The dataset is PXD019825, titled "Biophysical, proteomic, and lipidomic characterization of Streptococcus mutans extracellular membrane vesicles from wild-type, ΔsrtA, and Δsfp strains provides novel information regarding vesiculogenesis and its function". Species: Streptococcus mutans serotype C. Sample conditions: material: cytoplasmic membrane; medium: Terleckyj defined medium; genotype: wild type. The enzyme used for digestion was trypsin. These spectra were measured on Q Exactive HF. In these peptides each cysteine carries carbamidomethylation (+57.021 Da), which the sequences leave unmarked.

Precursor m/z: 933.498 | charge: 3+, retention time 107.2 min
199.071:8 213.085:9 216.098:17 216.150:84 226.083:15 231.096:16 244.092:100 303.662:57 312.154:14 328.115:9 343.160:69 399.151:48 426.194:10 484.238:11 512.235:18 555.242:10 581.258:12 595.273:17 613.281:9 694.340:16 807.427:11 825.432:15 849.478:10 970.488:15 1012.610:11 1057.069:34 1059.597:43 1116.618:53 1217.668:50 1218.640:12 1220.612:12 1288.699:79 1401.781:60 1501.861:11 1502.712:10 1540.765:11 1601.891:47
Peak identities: 1059.597 = y10, 1116.618 = y11 +G, 1217.668 = y12 +T, 1288.699 = y13 +A, 1401.781 = y14 +I, 1601.891 = y16 +TV, 1057.069 = y21^2, 244.092 = b2 +NE, 343.160 = b3 +V, 226.083 = b2-H2O, 426.194 = b4-H2O, 555.242 = b5-H2O, 216.098 = a2, 213.085 = internal PD, 231.096 = internal TE, 328.115 = internal PDD, 399.151 = internal PDDA, 512.235 = internal PDDAI, 613.281 = internal PDDAIT
Sequences that fit:
- NEVTEIPDDAITVIATGPLTSDSLAKK, 90%
Modified residues: none
Theoretical neutral mass: 2797.4597 Da
Cleavages seen: 9 of 26
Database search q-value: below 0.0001
From protein: Methylenetetrahydrofolate--tRNA-(uracil-5-)-methyltransferase TrmFO (trmFO, P05428)
Species: Streptococcus mutans